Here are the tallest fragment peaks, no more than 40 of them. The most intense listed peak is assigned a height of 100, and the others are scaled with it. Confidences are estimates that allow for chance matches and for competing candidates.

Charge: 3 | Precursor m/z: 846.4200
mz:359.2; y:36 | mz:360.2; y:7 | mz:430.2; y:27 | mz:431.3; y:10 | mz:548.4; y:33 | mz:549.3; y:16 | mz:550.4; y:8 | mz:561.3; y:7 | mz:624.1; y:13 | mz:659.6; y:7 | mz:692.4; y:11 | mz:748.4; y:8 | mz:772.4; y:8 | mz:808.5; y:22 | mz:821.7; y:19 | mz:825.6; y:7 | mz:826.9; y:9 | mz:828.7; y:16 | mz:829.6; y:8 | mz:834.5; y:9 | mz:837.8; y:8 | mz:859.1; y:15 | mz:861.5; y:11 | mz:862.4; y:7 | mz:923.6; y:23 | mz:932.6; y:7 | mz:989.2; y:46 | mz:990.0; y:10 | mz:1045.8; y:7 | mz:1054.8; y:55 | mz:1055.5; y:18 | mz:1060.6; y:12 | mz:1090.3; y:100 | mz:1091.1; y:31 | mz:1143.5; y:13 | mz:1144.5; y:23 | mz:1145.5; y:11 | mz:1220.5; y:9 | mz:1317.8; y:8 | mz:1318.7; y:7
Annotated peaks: 359.2 is y3; 360.2 is y3 isotope; 430.2 is y4; 431.3 is y4 isotope; 561.3 is y5; 624.1 is b9++; 659.6 is b10++; 692.4 is y6; 748.4 is b4; 859.1 is b14++; 861.5 is b5; 862.4 is b5 isotope; 923.6 is b15++; 932.6 is b6; 989.2 is b16++; 1045.8 is b17-H2O++; 1054.8 is b17++; 1060.6 is b7; 1090.3 is b18++; 1220.5 is y11; 1317.8 is b10; 1318.7 is b10 isotope
Likeliest peptide: [TMTpro]-TQDVLAQDAAGDNLEMMAPSR (99%)
Monoisotopic mass: 2536.2222 Da | Precursor mass error: +6.3 ppm | Cleavages seen: 11 of 20 | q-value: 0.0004 | Organism: Homo sapiens

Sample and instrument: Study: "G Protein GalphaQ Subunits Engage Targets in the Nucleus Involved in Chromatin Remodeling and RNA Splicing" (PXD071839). Origin (species): Homo sapiens. Sample details: strain: HEK293A; material: cells; extract: streptavidin pulldown of biotinylated proteins; multiplexed conditions: Galphaq(Q209L)-TurboID, Galphaq(wild type)-TurboID, TurboID-CaaX control. Enzymatic digestion was performed using trypsin. Fragmentation by CID; spectra measured on Orbitrap Fusion. Fragment tolerance: 0.5 m/z.